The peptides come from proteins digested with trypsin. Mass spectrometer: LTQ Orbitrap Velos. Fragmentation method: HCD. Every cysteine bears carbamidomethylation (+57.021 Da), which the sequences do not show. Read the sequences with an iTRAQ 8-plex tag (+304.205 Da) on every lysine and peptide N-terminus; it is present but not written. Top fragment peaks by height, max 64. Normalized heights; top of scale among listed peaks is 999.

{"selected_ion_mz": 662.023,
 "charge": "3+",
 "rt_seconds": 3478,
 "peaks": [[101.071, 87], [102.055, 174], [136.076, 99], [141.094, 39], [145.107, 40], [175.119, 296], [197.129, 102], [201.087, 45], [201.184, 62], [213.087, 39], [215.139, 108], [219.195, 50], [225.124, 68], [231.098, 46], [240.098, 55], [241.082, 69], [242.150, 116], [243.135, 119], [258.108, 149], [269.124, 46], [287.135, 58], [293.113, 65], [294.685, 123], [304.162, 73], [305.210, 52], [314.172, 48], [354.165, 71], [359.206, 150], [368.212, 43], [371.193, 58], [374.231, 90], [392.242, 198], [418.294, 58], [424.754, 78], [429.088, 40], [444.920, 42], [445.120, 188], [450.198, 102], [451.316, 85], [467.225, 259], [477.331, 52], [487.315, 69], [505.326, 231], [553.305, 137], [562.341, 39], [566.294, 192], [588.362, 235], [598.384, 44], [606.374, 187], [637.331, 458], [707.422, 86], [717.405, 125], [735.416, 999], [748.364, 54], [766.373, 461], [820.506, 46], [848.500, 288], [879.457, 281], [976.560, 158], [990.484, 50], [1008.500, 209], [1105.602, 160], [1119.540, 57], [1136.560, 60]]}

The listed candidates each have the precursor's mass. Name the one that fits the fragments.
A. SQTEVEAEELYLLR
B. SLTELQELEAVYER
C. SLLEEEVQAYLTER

The answer is B.

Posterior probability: 99%
Peak identities:
- 175.119: y1 +R
- 304.162: y2 +E
- 467.225: y3 +Y
- 566.294: y4 +V
- 637.331: y5 +A
- 766.373: y6 +E
- 879.457: y7 +L
- 1008.500: y8 +E
- 1136.560: y9 +Q
- 392.242: b1 +S
- 505.326: b2 +L
- 606.374: b3 +T
- 735.416: b4 +E
- 848.500: b5 +L
- 976.560: b6 +Q
- 1105.602: b7 +E
- 287.135: y2-17
- 450.198: y3-17
- 748.364: y6-18
- 990.484: y8-18
- 1119.540: y9-17
- 487.315: b2-18
- 588.362: b3-18
- 717.405: b4-18
- 477.331: a2
- 707.422: a4
- 820.506: a5
- 197.129: LT-18 internal
- 201.087: EA internal
- 213.087: TE-18 internal
- 215.139: LT internal
- 225.124: EL-18 internal
- 231.098: TE internal
- 240.098: QE-18 internal
- 242.150: LQ internal
- 243.135: EL internal
- 258.108: QE internal
- 293.113: YE internal
- 314.172: LEA internal
- 371.193: ELQ internal
- 101.071: Q immonium
- 102.055: E immonium
- 136.076: Y immonium
- 305.210: cleaved tag